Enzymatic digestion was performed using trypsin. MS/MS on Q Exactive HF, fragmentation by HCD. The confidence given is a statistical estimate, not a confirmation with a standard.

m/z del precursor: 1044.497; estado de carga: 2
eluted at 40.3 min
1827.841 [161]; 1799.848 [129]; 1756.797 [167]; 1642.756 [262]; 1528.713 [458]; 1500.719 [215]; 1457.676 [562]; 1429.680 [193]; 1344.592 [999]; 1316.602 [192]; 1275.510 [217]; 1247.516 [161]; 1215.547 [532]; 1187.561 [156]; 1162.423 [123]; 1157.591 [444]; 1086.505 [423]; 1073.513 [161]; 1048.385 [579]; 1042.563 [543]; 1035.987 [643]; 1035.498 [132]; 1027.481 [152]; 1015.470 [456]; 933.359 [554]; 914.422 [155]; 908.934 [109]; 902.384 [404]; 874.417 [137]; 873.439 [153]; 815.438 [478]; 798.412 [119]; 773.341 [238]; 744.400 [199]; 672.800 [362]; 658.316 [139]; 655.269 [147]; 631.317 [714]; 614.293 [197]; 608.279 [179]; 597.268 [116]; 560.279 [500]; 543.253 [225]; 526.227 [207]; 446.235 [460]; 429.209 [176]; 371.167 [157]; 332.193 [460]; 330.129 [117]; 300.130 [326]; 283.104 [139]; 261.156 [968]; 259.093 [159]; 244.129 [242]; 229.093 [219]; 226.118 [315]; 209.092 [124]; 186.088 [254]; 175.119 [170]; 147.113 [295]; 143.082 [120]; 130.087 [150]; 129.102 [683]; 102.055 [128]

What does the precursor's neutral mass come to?
With 1.00728 as the proton mass, (m/z − 1.00728) × 2 = 2086.979 Da.

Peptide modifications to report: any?
The answer is no.

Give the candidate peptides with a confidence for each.
AAETERDELAEEIANNANK (0.99)

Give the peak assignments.
| m/z | ion |
|---|---|
| 102.06 | immonium E |
| 129.10 | y1-H2O+ |
| 130.09 | y1-NH3+ |
| 143.08 | b2+ |
| 147.11 | y1+ |
| 186.09 | int AN |
| 229.09 | int NN |
| 244.13 | a3+ |
| 259.09 | int EE |
| 261.16 | y2+ |
| 300.13 | int ANN |
| 330.13 | int AEE |
| 332.19 | y3+ |
| 371.17 | int ANNA |
| 429.21 | y4-NH3+ |
| 446.24 | y4+ |
| 543.25 | y5-NH3+ |
| 560.28 | y5+ |
| 608.28 | b11++ |
| 614.29 | y6-NH3+ |
| 631.32 | y6+ |
| 658.32 | b6+ |
| 672.80 | b12++ |
| 744.40 | y7+ |
| 773.34 | b7+ |
| 873.44 | y8+ |
| 902.38 | b8+ |
| 908.93 | y16++ |
| 914.42 | b17++ |
| 1015.47 | b9+ |
| 1035.50 | p-H2O++ |
| 1035.99 | p-NH3++ |
| 1073.51 | y10+ |
| 1086.51 | b10+ |
| 1187.56 | a11+ |
| 1215.55 | b11+ |
| 1316.60 | a12+ |
| 1344.59 | b12+ |
| 1429.68 | a13+ |
| 1457.68 | b13+ |
| 1500.72 | a14+ |
| 1528.71 | b14+ |
| 1642.76 | b15+ |
| 1756.80 | b16+ |
| 1799.85 | y16-NH3+ |
| 1827.84 | b17+ |

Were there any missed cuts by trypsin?
Yes, 1; the enzyme did not cut after R6.

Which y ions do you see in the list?
y1, y2, y3, y4, y5, y6, y7, y8, y10 and y16.